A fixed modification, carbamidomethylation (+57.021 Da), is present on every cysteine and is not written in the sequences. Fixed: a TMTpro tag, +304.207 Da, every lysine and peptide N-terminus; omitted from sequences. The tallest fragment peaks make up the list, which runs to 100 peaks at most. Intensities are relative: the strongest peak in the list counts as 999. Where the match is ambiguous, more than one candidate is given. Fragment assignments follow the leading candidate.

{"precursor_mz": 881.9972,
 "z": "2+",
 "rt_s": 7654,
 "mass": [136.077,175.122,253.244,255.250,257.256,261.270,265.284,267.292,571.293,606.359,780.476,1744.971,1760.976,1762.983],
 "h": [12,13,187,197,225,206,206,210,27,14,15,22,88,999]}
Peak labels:
ion	m/z
y4	780.476
b3 +GMI	606.359
precursor	1762.983
Best hit: GMITFESLEK
Confidence in the match: 60%
Other candidates: none
Observed mass: 1761.980 Da

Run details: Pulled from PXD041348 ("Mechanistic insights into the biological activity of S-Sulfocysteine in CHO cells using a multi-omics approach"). The sample was obtained from Cricetulus griseus. The sample: run type: fraction series; strain: CHO-K1 GS; material: cells; extract: tryptic peptides, high pH reversed-phase fraction; fraction: fraction 3. Proteolytic enzyme: trypsin. Source instrument: timsTOF Pro.